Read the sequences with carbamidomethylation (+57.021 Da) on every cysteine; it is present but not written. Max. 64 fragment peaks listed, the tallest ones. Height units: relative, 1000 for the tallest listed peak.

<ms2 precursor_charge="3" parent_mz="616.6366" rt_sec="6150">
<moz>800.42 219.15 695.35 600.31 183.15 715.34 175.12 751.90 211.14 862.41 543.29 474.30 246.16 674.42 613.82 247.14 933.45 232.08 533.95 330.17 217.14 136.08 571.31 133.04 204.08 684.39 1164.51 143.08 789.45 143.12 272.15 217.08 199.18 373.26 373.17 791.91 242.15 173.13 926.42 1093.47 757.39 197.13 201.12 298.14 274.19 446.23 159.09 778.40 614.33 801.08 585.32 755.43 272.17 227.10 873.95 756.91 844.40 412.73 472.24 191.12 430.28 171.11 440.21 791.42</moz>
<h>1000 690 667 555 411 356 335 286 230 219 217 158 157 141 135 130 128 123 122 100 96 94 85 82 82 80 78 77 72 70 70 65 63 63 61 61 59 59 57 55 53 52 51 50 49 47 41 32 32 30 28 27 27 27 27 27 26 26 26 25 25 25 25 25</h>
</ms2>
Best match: AAVSELLACAFDGPAEAR 99%
Elemental formula: C79H126N22O27S; Error: -0.2 ppm; Explained intensity: 34%; Protein: GCN5-related N-acetyltransferase (Pden_3695, A1B8B8); Position in protein: 130-147; Precursor neutral mass: 1846.888 Da; Order not fixed by the main ion series: S4-L6, A15-E16
Peak assignments:
m/z 133.04: immonium C(cam)
m/z 143.08: b2
m/z 175.12: y1
m/z 242.15: b3
m/z 246.16: y2
m/z 272.15: y5++
m/z 298.14: PAE internal
m/z 330.17: SEL internal
m/z 440.21: b5-H2O
m/z 446.23: y4
m/z 543.29: y5
m/z 571.31: b6
m/z 600.31: y6
m/z 684.39: b7
m/z 715.34: y7
m/z 755.43: b8
m/z 844.40: y8-H2O
m/z 862.41: y8
m/z 933.45: y9
m/z 1093.47: y10
m/z 1164.51: y11

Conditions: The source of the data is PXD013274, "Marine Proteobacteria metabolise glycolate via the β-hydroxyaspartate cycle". Derived from Paracoccus denitrificans PD1222. Recorded for this sample: strain: PD1222; material: cells; time: mid-exponential phase; extract: SDS lysate, tryptic peptides (SP3). Proteins were cut into peptides with trypsin. Instrument used: Q Exactive.